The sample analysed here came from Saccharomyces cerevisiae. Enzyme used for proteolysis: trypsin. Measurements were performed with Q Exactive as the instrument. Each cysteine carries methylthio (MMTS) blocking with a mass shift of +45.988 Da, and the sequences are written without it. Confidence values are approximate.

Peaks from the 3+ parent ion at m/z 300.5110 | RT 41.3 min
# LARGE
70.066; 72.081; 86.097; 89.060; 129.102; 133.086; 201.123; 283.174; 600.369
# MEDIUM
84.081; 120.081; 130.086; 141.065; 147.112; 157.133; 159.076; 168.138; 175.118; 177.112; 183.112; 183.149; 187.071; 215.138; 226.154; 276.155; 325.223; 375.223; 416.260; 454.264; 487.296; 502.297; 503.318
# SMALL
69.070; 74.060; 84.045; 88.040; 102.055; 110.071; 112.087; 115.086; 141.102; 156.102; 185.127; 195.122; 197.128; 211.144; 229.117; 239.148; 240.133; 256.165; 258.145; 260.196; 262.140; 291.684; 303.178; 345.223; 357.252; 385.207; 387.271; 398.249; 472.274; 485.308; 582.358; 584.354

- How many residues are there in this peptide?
  8 residues.

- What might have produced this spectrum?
  ADIPKVEK [very strong]

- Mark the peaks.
  imm(P)	70.066
imm(V)	72.081
y1++	74.060
imm(E-H2O)	84.045
imm(K-NH3)	84.081
imm(L/I)	86.097
imm(D)	88.040
imm(E)	102.055
y1-H2O	129.102
y1-NH3	130.086
y1	147.112
a2	159.076
b2	187.071
y2-H2O	258.145
y2	276.155
y5-H2O++	291.684
internal PKV	325.223
y3	375.223
internal DIPK	454.264
y4-H2O	485.308
y4	503.318
y5-H2O	582.358
y5	600.369